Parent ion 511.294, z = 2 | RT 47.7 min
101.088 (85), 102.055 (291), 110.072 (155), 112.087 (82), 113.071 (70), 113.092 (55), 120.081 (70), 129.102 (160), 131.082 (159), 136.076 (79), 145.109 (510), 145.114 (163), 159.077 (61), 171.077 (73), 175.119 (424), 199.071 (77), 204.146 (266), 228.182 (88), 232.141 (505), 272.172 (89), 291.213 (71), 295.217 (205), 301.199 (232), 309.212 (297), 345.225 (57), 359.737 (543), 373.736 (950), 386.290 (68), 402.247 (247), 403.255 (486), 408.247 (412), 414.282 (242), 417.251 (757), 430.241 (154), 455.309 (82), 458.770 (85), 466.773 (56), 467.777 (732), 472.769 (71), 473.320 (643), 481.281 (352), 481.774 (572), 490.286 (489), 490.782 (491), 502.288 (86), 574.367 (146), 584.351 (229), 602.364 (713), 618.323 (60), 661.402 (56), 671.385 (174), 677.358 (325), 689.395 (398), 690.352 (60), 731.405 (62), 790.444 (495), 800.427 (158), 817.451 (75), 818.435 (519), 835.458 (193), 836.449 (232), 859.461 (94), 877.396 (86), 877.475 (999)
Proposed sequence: [iTRAQ4plex]-SGLISTSGR
Probability correct: 75%
Not ruled out: other [25%]
Neutral mass: 1020.573 Da
What each peak is:
y1 175.119
b1 232.141
b3 402.247
b5 602.364
b7 790.444
b5-H2O 584.351
a1 204.146
a5 574.367
parent-H2O++ 502.288
R-NH3 immonium 112.087
cleaved tag 145.109

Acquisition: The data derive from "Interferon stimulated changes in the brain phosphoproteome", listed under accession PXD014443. Species sampled: Mus musculus. Sample conditions: material: primary astrocytes; extract: singly phosphorylated peptides; fraction: 2. The protease used was trypsin. Mass spectrometer: Q Exactive.